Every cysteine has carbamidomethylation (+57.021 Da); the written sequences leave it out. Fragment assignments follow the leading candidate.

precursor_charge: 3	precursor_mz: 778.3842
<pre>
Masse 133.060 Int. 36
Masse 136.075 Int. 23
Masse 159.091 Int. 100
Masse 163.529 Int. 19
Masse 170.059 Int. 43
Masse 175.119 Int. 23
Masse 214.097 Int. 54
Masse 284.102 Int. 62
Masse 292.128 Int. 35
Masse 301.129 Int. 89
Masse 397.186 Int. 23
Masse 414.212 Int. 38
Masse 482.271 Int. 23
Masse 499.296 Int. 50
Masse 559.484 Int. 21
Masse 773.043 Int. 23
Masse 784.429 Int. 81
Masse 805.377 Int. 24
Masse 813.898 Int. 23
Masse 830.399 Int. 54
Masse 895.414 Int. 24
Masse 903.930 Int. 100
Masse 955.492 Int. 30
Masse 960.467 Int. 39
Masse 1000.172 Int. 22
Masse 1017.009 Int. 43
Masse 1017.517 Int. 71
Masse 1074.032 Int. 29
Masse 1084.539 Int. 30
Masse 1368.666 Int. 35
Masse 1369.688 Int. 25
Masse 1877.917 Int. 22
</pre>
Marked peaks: 175.119: y1 +R; 499.296: y4 +PLN; 784.429: y7 +PST; 955.492: y9 +GN; 1084.539: y10 +E; 1368.666: y12 +FH; 903.930: y15^2 +YQF; 960.467: y16^2 +I; 1017.009: y17^2 +L; 1074.032: y18^2 +N; 301.129: b2 +WN; 414.212: b3 +L; 482.271: y4-NH3; 895.414: y15-NH3^2; 284.102: b2-NH3; 397.186: b3-NH3; 292.128: internal YQ; 136.075: imm Y; 159.091: imm W; 1017.517: y17^2+i
Ranked matches:
1. WNLIYQFFHEGNPSTPLNR (confident)
Modified residues: none; Formula: C109H153N29O29; Precursor error: -3.5 ppm; Matched intensity: 72%; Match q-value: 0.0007; From protein: tRNA (guanine(46)-N(7))-methyltransferase (NVIE_015460, A0A060HKM2); Neutral mass: 2332.131 Da

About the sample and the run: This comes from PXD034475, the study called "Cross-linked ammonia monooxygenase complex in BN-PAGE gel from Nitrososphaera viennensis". Organism of origin: Nitrososphaera viennensis EN76. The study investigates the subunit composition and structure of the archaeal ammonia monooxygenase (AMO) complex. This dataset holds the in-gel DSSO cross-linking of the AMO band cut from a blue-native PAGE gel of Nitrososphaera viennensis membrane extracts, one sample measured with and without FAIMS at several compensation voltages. Recorded for this sample: strain: EN76; material: membrane protein complex (ammonia monooxygenase band); treatment: DSSO cross-linking; medium: freshwater medium with ammonium chloride and pyruvate, continuous culture; extract: DDM membrane extract, BN-PAGE band 7. Protein cleavage by trypsin. Note that the data were acquired on Q Exactive HF with HCD fragmentation.